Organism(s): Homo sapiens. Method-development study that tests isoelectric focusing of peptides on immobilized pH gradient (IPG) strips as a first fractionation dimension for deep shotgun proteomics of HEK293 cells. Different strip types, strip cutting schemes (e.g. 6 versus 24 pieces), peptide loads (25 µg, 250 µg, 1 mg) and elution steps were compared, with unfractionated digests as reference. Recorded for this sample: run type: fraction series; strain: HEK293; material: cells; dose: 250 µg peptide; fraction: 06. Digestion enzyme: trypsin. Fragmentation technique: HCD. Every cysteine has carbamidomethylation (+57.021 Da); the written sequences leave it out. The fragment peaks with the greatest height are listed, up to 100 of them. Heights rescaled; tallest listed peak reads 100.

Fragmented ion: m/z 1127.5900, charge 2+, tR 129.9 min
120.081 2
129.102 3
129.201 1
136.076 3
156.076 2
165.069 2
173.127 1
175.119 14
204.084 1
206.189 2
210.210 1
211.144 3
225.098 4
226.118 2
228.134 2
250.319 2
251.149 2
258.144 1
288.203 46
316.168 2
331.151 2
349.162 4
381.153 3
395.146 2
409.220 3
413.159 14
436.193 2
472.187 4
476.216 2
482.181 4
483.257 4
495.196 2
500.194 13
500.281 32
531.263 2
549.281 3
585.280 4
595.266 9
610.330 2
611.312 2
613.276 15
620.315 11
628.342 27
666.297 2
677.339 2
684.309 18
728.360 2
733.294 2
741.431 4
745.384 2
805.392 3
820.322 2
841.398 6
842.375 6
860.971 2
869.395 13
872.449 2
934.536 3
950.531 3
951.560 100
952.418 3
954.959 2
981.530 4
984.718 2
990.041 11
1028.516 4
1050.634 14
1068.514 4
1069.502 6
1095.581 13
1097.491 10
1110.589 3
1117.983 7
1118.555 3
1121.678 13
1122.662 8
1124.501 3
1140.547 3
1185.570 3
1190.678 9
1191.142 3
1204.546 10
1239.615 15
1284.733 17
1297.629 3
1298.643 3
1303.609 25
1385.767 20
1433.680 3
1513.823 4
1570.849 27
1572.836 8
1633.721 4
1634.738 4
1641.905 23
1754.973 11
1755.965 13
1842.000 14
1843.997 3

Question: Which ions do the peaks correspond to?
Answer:
m/z 951.560: y8+
m/z 288.203: y2+
m/z 500.281: y4+
m/z 1570.849: y14+
m/z 628.342: y5+
m/z 1303.609: b12+
m/z 1641.905: y15+
m/z 1385.767: y12+
m/z 684.309: b6+
m/z 1284.733: y11+
m/z 1239.615: b12-CH4SO+
m/z 613.276: b5+
m/z 1842.000: y17+
m/z 413.159: b3+
m/z 175.119: y1+
m/z 1050.634: y9+
m/z 869.395: b8+
m/z 1121.678: y10+
m/z 1755.965: y16+ isotope
m/z 1095.581: precursor-CH4SO++
m/z 500.194: b4+
m/z 990.041: y18++
m/z 620.315: b6-CH4SO+
m/z 1754.973: y16+
m/z 1204.546: b11+
m/z 595.266: b5-H2O+
m/z 1069.502: b10-CH4SO+
m/z 841.398: a8+
m/z 349.162: b3-CH4SO+
m/z 585.280: a5+
m/z 483.257: y4-NH3+
m/z 225.098: internal HS
m/z 1513.823: y13+
m/z 981.530: y18-NH3++
m/z 482.181: b4-H2O+
m/z 741.431: y6+
m/z 409.220: internal HSLA
m/z 136.076: immonium Y
m/z 549.281: b5-CH4SO+
m/z 805.392: b15-NH3++
m/z 952.418: b9-H2O+
m/z 934.536: y8-NH3+
m/z 211.144: internal PL
m/z 1140.547: b11-CH4SO+
m/z 611.312: y5-NH3+
m/z 436.193: b4-CH4SO+
m/z 666.297: b6-H2O+
m/z 610.330: y5-H2O+
m/z 395.146: b3-H2O+
m/z 677.339: b7-CH4SO+
m/z 226.118: internal QP

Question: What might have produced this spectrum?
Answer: M[+15.9949]QHSLAGQTYAVPLIQPDLR (confidence 0.90)